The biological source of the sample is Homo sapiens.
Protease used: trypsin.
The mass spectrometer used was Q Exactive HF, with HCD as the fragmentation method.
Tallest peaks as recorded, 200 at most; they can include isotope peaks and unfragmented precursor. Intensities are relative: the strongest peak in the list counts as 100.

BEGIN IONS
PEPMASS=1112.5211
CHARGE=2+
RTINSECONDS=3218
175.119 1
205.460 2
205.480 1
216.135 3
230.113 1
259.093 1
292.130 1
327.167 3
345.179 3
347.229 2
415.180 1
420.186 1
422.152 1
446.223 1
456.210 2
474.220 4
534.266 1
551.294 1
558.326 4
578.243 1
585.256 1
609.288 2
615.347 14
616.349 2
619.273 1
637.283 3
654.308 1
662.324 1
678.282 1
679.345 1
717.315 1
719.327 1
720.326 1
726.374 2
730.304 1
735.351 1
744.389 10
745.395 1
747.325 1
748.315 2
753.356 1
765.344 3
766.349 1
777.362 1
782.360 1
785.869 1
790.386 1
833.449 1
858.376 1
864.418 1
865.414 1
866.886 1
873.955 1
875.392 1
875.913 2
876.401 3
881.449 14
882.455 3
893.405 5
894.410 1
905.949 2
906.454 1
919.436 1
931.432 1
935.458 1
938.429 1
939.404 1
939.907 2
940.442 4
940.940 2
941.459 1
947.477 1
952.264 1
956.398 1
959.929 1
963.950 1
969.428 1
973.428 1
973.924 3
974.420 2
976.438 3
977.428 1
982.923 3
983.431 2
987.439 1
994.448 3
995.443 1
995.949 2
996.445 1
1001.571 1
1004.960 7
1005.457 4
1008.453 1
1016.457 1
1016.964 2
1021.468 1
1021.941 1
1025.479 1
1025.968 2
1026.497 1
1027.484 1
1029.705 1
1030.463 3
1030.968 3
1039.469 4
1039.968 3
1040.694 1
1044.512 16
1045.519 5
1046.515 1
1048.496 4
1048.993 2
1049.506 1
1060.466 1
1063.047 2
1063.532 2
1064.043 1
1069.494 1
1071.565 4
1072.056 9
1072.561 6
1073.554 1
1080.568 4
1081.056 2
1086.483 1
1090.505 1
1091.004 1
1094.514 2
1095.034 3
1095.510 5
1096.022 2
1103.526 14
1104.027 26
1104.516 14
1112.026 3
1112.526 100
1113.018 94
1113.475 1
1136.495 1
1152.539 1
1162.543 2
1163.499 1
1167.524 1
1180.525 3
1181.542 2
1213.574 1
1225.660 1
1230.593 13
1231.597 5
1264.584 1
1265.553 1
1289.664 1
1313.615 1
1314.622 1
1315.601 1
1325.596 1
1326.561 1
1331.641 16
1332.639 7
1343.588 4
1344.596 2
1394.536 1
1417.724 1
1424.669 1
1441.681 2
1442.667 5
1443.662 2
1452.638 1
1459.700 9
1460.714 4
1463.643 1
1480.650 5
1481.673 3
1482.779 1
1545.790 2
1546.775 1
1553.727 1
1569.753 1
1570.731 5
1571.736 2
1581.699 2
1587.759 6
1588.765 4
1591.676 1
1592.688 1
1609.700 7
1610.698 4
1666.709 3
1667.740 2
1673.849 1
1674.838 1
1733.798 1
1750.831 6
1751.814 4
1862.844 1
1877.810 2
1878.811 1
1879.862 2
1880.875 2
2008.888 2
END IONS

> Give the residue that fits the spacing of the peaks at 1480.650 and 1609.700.
Taking the difference yields 129.050, in agreement with glutamate (E), residue mass 129.043.

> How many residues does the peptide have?
Its length is 18 residues.

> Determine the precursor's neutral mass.
The m/z less the proton mass (1.00728), all multiplied by 2, is 2223.028 Da.

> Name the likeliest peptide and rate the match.
SKEEYQQTWYHEGPNSLK - very high, 99%

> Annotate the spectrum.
[(1112.53, "p++"), (1113.02, "p++ iso1"), (1104.03, "p-H2O++ iso1"), (1331.64, "y11+"), (1044.51, "y9+"), (615.35, "y6+"), (881.45, "y8+"), (1103.53, "p-H2O++"), (1230.59, "y10+"), (744.39, "y7+"), (1459.70, "y12+"), (1609.70, "b12+"), (1332.64, "y11+ iso1"), (1004.96, "y16++"), (1587.76, "y13+"), (1750.83, "y14+"), (1480.65, "b11+"), (1442.67, "y12-NH3+"), (1570.73, "y13-NH3+"), (893.41, "b7+"), (1231.60, "y10+ iso1"), (1045.52, "y9+ iso1"), (1610.70, "b12+ iso1"), (1460.71, "y12+ iso1"), (558.33, "y5+"), (1588.77, "y13+ iso1"), (1005.46, "y16++ iso1"), (1039.47, "b17++"), (1343.59, "b10+"), (940.44, "y15++"), (474.22, "b4+"), (994.45, "b8+"), (765.34, "b6+"), (637.28, "b5+"), (1039.97, "b17++ iso1"), (1030.46, "b17-H2O++"), (1666.71, "b13+"), (882.46, "y8+ iso1"), (1180.53, "b9+"), (973.92, "b16-H2O++"), (327.17, "b3-H2O+"), (1030.97, "b17-H2O++ iso1"), (345.18, "b3+"), (982.92, "b16++"), (216.14, "b2+"), (976.44, "b8-H2O+"), (940.94, "y15++ iso1"), (875.91, "y14++"), (1571.74, "y13-NH3+ iso1"), (616.35, "y6+ iso1"), (1879.86, "y15+"), (1441.68, "y12-H2O+"), (347.23, "y3+"), (609.29, "a5+"), (974.42, "b16-H2O++ iso1"), (1443.66, "y12-NH3+ iso1"), (456.21, "b4-H2O+"), (995.95, "y16-H2O++"), (1581.70, "a12+"), (748.32, "b6-NH3+"), (983.43, "b16++ iso1"), (1344.60, "b10+ iso1"), (1880.88, "y15+ iso1"), (726.37, "y7-H2O+"), (1877.81, "b15+"), (2008.89, "y16+"), (939.91, "b15++ iso1"), (619.27, "b5-H2O+"), (259.09, "EE internal"), (931.43, "y15-H2O++"), (996.45, "y16-H2O++ iso1"), (939.40, "b15++"), (292.13, "YQ internal"), (745.40, "y7+ iso1"), (1733.80, "y14-NH3+"), (864.42, "y8-NH3+"), (1878.81, "b15+ iso1"), (995.44, "b8+ iso1"), (785.87, "y13-NH3++"), (894.41, "b7+ iso1"), (1592.69, "b12-H2O+ iso1"), (977.43, "b8-NH3+"), (1569.75, "y13-H2O+"), (1326.56, "b10-NH3+"), (747.33, "b6-H2O+"), (1027.48, "y9-NH3+"), (1315.60, "a10+"), (1213.57, "y10-NH3+"), (1152.54, "a9+"), (1862.84, "y15-NH3+"), (1591.68, "b12-H2O+"), (875.39, "b7-H2O+"), (1046.52, "y9+ iso2"), (1163.50, "b9-NH3+"), (766.35, "b6+ iso1"), (1026.50, "y9-H2O+"), (230.11, "QT internal"), (420.19, "YQQ internal"), (446.22, "a4+")]

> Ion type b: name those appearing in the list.
b2, b3, b4, b5, b6, b7, b8, b9, b10, b11, b12, b13, b15, b16 and b17.